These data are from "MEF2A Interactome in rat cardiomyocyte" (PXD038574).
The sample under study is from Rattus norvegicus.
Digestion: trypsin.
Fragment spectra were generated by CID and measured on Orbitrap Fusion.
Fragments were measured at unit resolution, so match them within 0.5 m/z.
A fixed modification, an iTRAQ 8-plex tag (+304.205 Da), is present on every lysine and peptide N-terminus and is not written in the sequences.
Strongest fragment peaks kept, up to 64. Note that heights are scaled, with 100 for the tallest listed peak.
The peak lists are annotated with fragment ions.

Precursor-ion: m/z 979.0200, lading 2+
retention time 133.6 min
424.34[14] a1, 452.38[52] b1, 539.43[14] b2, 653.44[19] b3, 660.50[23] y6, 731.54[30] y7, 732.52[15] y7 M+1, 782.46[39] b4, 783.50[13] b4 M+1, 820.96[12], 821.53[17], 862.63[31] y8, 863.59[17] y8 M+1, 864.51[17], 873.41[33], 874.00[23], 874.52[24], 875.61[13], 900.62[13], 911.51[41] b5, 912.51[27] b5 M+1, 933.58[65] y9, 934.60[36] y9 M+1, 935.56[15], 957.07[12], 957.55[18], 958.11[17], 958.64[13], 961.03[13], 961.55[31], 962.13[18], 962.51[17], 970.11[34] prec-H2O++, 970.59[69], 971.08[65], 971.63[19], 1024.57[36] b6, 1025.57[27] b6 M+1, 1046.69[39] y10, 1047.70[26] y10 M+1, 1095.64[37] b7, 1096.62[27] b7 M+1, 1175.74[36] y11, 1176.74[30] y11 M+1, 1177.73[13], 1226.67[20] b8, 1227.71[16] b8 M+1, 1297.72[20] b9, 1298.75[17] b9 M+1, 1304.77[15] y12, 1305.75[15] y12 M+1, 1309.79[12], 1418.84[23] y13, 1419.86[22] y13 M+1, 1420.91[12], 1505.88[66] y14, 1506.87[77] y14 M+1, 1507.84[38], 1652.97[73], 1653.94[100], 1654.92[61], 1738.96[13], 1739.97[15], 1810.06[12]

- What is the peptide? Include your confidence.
  FSNEEIAMATVTALR
ID confidence: confident

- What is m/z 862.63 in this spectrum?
  The signal at m/z 862.63 corresponds to y8, namely the last 8 residues (MATVTALR), charge 1+.

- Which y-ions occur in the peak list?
  y6, y7, y8, y9, y10, y11, y12, y13 and y14.